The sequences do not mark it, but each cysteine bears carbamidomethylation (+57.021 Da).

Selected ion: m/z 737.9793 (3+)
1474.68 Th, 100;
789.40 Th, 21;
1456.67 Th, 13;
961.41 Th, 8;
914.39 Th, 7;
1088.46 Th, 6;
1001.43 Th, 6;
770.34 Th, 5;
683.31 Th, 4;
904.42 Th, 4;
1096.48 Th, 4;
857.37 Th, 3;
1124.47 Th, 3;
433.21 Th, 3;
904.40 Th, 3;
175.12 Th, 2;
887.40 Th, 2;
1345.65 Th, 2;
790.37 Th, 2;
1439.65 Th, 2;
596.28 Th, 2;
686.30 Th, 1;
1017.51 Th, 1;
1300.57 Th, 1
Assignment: GGSGGRGSSSGGGYSSGSSSYGSGGR 90%
Modifications: none
Share of listed intensity explained: 26%
Bonds covered: 10 of 25
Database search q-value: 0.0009
Organism: Homo sapiens
Annotation:
| m/z | ion |
|---|---|
| 961.41 | b(13) |
| 914.39 | y(10) |
| 1088.46 | y(12) |
| 1001.43 | y(11) |
| 770.34 | y(8) |
| 683.31 | y(7) |
| 1096.48 | a(14) |
| 857.37 | y(9) |
| 1124.47 | b(14) |
| 433.21 | y(5) |
| 175.12 | y(1) |
| 596.28 | y(6) |

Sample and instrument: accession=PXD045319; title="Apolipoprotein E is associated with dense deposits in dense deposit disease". Organism(s): Homo sapiens. The study compares the glomerular proteome of two forms of C3 glomerulopathy, dense deposit disease and C3 glomerulonephritis, to explain why deposits appear dense only in dense deposit disease. Glomeruli were laser-microdissected from kidney biopsies of patient cases and controls and analysed by label-free LC-MS/MS. Recorded for this sample: material: laser-microdissected glomeruli (FFPE kidney biopsy); clinical group: C3 glomerulonephritis. The protein sample was treated with trypsin for digestion.